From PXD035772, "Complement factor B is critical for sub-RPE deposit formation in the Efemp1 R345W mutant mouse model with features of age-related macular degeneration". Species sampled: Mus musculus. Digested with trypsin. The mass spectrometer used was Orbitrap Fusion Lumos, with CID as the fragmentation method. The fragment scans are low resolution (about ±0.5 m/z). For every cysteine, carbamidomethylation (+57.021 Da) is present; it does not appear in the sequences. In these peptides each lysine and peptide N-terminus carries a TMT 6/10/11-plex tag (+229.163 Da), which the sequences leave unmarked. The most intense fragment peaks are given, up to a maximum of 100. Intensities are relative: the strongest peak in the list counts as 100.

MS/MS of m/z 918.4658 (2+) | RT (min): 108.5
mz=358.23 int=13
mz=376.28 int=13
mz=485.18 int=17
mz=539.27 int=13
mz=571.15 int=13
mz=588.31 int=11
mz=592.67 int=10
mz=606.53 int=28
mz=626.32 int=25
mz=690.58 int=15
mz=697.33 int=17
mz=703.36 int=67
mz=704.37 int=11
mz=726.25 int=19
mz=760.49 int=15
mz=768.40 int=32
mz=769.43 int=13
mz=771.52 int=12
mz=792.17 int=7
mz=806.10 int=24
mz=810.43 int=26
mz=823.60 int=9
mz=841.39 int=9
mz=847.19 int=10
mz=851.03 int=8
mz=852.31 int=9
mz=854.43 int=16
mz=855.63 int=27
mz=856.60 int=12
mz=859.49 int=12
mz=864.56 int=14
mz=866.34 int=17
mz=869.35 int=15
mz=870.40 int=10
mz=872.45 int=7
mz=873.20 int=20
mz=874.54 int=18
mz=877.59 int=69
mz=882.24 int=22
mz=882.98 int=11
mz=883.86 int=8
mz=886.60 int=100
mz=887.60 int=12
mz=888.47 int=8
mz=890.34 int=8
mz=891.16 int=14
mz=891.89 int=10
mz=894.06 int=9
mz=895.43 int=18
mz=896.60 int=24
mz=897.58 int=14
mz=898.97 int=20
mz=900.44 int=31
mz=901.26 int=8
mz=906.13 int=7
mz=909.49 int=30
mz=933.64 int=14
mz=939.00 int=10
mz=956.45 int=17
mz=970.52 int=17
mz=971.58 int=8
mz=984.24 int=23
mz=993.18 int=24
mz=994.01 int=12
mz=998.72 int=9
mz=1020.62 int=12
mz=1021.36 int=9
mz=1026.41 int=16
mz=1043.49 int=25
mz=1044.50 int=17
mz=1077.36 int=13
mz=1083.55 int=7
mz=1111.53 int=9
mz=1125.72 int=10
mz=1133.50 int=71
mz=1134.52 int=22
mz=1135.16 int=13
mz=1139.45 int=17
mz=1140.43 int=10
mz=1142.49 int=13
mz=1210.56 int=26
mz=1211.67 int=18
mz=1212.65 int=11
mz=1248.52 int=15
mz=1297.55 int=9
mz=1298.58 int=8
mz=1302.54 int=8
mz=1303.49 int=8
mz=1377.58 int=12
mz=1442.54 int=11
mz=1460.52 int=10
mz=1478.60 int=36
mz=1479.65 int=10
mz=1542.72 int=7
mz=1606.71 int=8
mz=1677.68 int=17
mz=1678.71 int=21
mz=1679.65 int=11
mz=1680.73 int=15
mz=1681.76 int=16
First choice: QTEDYCLASYK (0.99)
Molecular formula: C75[13C]8H128N16[15N]2O26S
Monoisotopic mass: 1834.9177 Da
Mass error: -0.4 ppm
Backbone bonds with an ion: 10 of 10
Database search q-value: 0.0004
Order taken from the database: none
Marked peaks:
b1: 358.23
y1: 376.28
y2: 539.27
b3-NH3: 571.15
b3: 588.31
y3: 626.32
y4: 697.33
b4: 703.36
b4 13C: 704.37
y5: 810.43
b5: 866.34
prec-H2O 2+: 909.49
y6: 970.52
y6 13C: 971.58
b6: 1026.41
y7: 1133.50
y7 13C: 1134.52
b7: 1139.45
b7 13C: 1140.43
b8: 1210.56
b8 13C: 1211.67
y8: 1248.52
b9: 1297.55
b9 13C: 1298.58
y9: 1377.58
b10-H2O: 1442.54
b10: 1460.52
y10: 1478.60
y10 13C: 1479.65